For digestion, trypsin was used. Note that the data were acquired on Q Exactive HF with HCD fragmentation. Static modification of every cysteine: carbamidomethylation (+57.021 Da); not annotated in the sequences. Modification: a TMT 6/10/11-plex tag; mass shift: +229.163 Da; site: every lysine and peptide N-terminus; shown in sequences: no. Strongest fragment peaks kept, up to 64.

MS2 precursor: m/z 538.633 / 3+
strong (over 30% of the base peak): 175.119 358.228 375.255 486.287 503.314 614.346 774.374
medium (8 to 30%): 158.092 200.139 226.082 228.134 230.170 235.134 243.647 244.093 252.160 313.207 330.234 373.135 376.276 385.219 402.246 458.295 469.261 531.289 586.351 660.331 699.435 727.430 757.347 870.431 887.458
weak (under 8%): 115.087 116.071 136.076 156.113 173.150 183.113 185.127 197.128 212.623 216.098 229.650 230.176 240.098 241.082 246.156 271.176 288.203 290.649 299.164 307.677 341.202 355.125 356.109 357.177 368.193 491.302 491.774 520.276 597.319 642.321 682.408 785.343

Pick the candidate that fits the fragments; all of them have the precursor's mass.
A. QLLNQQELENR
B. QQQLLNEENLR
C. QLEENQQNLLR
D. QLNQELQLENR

B, i.e. QQQLLNEENLR. b and y ions matched to peaks: 4 for A, 11 for B, 3 for C and 3 for D.

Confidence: 0.99
Annotated peaks:
m/z 175.12: y1 +R
m/z 288.20: y2 +L
m/z 402.25: y3 +N
m/z 531.29: y4 +E
m/z 660.33: y5 +E
m/z 774.37: y6 +N
m/z 887.46: y7 +L
m/z 358.23: b1 +Q
m/z 486.29: b2 +Q
m/z 614.35: b3 +Q
m/z 727.43: b4 +L
m/z 158.09: y1-NH3
m/z 271.18: y2-NH3
m/z 385.22: y3-NH3
m/z 642.32: y5-H2O
m/z 757.35: y6-NH3
m/z 870.43: y7-NH3
m/z 491.77: y8-H2O++
m/z 469.26: b2-NH3
m/z 597.32: b3-NH3
m/z 330.23: a1
m/z 458.30: a2
m/z 586.35: a3
m/z 699.44: a4
m/z 200.14: internal-LN-CO
m/z 216.10: internal-NE-CO
m/z 226.08: internal-NE-H2O
m/z 228.13: internal-LN
m/z 244.09: internal-NE
m/z 355.13: internal-NEE-H2O
m/z 357.18: internal-LNE
m/z 373.14: internal-NEE
m/z 230.17: intact tag